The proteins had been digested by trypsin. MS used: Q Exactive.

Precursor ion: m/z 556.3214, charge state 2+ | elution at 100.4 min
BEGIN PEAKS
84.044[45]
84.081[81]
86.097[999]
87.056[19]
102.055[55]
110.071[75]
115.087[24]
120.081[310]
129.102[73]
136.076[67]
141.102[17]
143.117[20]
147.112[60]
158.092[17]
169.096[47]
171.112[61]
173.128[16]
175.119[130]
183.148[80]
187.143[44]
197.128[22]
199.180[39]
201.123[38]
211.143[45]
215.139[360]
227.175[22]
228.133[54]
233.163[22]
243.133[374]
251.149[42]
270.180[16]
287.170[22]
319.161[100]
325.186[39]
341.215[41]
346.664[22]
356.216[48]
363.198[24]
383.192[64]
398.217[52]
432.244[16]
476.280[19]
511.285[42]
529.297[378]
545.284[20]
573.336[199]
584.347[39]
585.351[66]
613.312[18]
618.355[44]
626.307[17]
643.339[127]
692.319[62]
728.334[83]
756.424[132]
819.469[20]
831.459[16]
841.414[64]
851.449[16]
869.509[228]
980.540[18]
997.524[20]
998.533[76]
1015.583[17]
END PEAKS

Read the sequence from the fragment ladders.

The precursor's neutral mass is 1110.628 Da, given m/z 556.3214 and charge 2+.

y series, read from the C-terminus, beginning at water plus a proton (19.018):
y1 147.112: +128.094 = K
y3 319.161: +172.049 = a gap that may be D + G (this step gives no order)
y4 432.244: +113.083 = L/I
y5 529.297: +97.053 = P
y6 643.339: +114.042 = N
y7 756.424: +113.085 = L/I
y8 869.509: +113.085 = L/I
From the final y ion to the full peptide (MH+): 242.13 = a gap that may be E + L/I, or K + N (this step gives no order)

b ladder from the N-terminus, baseline proton = 1.007:
b2 243.133: +242.126 = a gap that may be E + L/I, or K + N (this step gives no order)
b3 356.216: +113.083 = L/I

These singly charged ions give only part of the sequence: <242.126>LLNPL<172.049>K. L stands for leucine or isoleucine, which have the same mass.

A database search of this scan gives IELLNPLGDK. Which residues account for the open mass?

Gap 242.126 -> IE (242.127)
Gap 172.049 -> GD (172.048)
The peptide's calculated mass is 1110.628 Da.

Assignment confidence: 99%
Annotated peaks: imm. E-H2O (84.044), imm. K-NH3 (84.081), imm. L/I (86.097), imm. N (87.056), imm. E (102.055), y_1-H2O+ (129.102), LG-CO internal (143.117), y_1+ (147.112), LG internal (171.112), PL-CO internal (183.148), LL-CO internal (199.180), PL internal (211.143), a_2+ (215.139), LL internal (227.175), LN internal (228.133), b_2+ (243.133), y_3+ (319.161), LNP internal (325.186), LLN internal (341.215), b_3+ (356.216), PLGD internal (383.192), y_4+ (432.244), y_5-H2O+ (511.285), y_5+ (529.297), y_6-NH3+ (626.307), y_6+ (643.339), y_7+ (756.424), y_8+ (869.509), y_9-H2O+ (980.540)
Likely co-fragmented peptide: LHFFM[Oxidation]PGFVPLTSR, charge 3, m/z 555.63; its peaks: y_1+ (175.119), b_2+ (251.149), y_3+ (363.198), b_3+ (398.217), y_4+ (476.280), b_4+ (545.284), y_5+ (573.336), b_5+ (692.319), y_7+ (819.469)